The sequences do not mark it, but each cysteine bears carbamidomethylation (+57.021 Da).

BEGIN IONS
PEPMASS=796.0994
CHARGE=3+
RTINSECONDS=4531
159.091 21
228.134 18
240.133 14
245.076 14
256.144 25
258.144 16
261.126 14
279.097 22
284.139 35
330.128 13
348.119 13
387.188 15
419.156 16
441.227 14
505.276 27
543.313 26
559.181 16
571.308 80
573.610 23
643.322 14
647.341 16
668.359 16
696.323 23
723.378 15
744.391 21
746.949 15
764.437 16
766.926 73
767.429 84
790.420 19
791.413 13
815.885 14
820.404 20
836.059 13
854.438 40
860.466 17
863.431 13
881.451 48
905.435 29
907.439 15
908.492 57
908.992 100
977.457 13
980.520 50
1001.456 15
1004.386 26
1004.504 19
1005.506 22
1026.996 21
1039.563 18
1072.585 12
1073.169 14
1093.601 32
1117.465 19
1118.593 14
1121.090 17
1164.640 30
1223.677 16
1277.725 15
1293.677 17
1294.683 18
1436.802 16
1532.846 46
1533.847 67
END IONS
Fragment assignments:
ion	m/z
y16^2 iso1	908.992
y14^2 iso1	767.429
b5	571.308
y14^2	766.926
y14 iso1	1533.847
y16^2	908.492
y8	980.520
y7	881.451
y14	1532.846
b7	854.438
PW internal	284.139
y9	1093.601
y10	1164.640
a5	543.313
PW-28 internal	256.144
immonium W	159.091
y6	744.391
p-17^3	790.420
b12 iso1	1294.683
y20-17^2	1121.090
b12	1293.677
b2	258.144
b6	668.359
b12^2	647.341
b3	387.188
y11	1277.725
b2-18	240.133
y7^2	441.227
y7-18	863.431
EEA internal	330.128
Candidate sequences:
1) KEEAIPWPGTLAIVHSYIAYK	0.99
Chemical formula: C114H172N26O30
Calculated mass: 2385.2733 Da
Share of listed intensity explained: 64%
Bonds covered: 11 of 20
From protein: PHD finger protein 21A (PHF21A, Q96BD5)
Residues: 539-559
Measured neutral mass: 2385.276 Da
Order not fixed by the main ion series: K1-E2, A4-I5, P8-T10, S16-K21

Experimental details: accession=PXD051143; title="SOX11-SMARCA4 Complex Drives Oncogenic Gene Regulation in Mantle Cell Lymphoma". This one is from Homo sapiens. Recorded for this sample: strain: JVM2; material: nuclear protein extract; genotype: BioID2-SOX11 fusion; treatment: doxycycline 0.1 ug/mL and biotin 50 uM; time: 24 h; extract: streptavidin pull-down of biotinylated proteins. Digestion enzyme: trypsin. Data were collected with HCD fragmentation on Orbitrap Fusion Lumos.